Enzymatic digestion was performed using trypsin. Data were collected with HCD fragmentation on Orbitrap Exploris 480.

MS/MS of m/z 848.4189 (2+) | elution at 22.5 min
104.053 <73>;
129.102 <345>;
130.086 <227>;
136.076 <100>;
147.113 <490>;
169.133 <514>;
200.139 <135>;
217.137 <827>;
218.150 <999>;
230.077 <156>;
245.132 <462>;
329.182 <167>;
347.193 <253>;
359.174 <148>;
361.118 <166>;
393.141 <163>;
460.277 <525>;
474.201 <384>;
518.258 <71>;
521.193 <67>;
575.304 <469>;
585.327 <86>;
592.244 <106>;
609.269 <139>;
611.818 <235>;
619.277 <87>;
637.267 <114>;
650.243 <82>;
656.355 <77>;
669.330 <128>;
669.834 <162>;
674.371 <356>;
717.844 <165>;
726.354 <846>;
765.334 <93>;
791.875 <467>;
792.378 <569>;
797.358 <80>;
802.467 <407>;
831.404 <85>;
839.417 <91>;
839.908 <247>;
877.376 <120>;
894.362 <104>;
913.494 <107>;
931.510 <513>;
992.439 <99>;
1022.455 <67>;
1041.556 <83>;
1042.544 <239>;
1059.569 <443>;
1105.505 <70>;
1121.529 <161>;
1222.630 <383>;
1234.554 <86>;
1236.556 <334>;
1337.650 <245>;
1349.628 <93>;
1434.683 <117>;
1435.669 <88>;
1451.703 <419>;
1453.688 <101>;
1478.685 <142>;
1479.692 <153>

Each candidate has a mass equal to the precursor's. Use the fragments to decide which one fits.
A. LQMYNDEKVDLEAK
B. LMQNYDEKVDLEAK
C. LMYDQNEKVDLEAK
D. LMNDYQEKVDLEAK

(D)
Matched b and y ion counts: 16 for A, 19 for B, 19 for C and 26 for D.

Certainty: 99%
Annotation: y1 147.113, y2 218.150, y3 347.193, y4 460.277, y5 575.304, y6 674.371, y7 802.467, y8 931.510, y9 1059.569, y10 1222.630, y10++ 611.818, y11 1337.650, y11++ 669.330, y12 1451.703, y12++ 726.354, y13++ 791.875, b2 245.132, b3 359.174, b4 474.201, b5 637.267, b7 894.362, b8 1022.455, b9 1121.529, b10 1236.556, b11 1349.628, b12 1478.685, y1-H2O 129.102, y1-NH3 130.086, y2-H2O 200.139, y3-H2O 329.182, y6-H2O 656.355, y8-H2O 913.494, y9-H2O 1041.556, y9-NH3 1042.544, y12-NH3 1434.683, y12-NH3++ 717.844, a2 217.137, a5 609.269, precursor-H2O++ 839.417, precursor-NH3++ 839.908, int. ND 230.077, int. MND 361.118, int. NDY 393.141, imm. M 104.053, imm. Y 136.076, y11++ 13C 669.834, y13++ 13C 792.378, b12 13C 1479.692